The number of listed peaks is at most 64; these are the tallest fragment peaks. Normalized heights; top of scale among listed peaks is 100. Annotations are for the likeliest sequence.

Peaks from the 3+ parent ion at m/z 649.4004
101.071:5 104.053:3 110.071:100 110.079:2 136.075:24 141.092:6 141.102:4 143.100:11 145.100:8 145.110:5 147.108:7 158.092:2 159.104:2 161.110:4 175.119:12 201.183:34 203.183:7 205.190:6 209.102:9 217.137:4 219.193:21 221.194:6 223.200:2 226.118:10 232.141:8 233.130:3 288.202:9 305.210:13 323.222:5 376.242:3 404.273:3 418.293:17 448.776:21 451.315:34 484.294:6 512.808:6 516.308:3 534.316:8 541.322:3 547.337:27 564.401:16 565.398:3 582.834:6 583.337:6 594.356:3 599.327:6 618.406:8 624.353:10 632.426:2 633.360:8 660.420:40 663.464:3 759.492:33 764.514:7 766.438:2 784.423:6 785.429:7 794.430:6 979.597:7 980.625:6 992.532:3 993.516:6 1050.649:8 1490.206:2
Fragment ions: 451.32: y1, 564.40: y2, 663.46: y3, 764.51: y4, 979.60: y7, 1050.65: y8, 594.36: y9^2, 418.29: b1, 547.34: b2, 660.42: b3, 759.49: b4, 448.78: b5^2, 484.29: b6^2, 512.81: b7^2, 541.32: b8^2, 582.83: b9-18^2, 633.36: b10-18^2, 632.43: a3, 209.10: int(HA), 110.07: immonium H, 305.21: whole tag, 583.34: b9-18^2 iso1
Shortlist:
1. (itraq8)-IELVHAGGTTVLK(itraq8), 99%
PTMs: an iTRAQ 8-plex tag on the N-terminus and an iTRAQ 8-plex tag on K13 | Molecular formula: C74[13C]14H152N22[15N]2O24 | Mass error: -1.4 ppm | Bond coverage: 12 of 12 | Protein: EF-hand domain-containing protein (PCOR1329_LOCUS35103, A0ABN9T379) | Measured neutral mass: 1945.179 Da | Order taken from the database: none

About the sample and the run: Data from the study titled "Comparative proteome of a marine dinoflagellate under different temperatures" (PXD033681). The sample originates from Prorocentrum donghaiense. The sample: material: cells; medium: K medium in filtered seawater (30 psu); itraq mix: 19, 22, 25 and 28 °C, two biological replicates each. The digesting enzyme was trypsin. Data were collected with HCD fragmentation on Q Exactive.